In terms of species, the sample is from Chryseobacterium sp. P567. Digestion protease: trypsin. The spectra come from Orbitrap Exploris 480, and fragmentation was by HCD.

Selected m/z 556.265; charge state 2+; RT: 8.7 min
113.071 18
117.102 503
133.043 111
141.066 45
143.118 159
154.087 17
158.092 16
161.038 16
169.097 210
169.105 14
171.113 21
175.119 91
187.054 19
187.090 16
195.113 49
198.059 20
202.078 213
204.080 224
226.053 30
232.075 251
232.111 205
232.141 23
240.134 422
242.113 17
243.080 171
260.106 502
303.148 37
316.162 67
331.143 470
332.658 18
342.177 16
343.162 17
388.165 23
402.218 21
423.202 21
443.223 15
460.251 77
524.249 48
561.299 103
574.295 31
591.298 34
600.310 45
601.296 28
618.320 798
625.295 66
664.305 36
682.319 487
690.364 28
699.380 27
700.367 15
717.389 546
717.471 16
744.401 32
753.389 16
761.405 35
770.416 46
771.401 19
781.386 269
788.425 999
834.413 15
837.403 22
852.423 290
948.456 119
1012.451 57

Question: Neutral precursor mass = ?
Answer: Result 1110.515 Da; calc: (m/z − 1.00728) × 2.

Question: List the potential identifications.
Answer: VC[Carbamidomethyl]AVGTTTM[Oxidation]R 99%

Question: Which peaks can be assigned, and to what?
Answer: y8-64 788.43; y6-64 618.32; y7-64 717.39; b2 260.11; y6 682.32; b3 331.14; y8 852.42; y7 781.39; a2 232.11; y9-64 948.46; imm. C(cam) 133.04; y5-64 561.30; y1 175.12; y4-64 460.25; y5 625.30; y9 1012.45; y4 524.25; a3 303.15; y6-18 664.31; int. C[Carbamidomethyl]AVG 388.17; y3 423.20; y6-18(2+) 332.66; y1-17 158.09; y8-18 834.41

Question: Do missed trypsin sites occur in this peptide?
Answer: Zero.

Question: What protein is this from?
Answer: S-adenosylmethionine:tRNA ribosyltransferase-isomerase (queA, A0A1Z3W2J3, Chryseobacterium indologenes), residues 257 to 266 (not unique: other genes encoding it, 1).

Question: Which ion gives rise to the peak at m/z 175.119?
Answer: The m/z 175.119 peak is y1, meaning the last residue (R), charge 1+.

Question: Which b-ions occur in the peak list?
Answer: b2 and b3.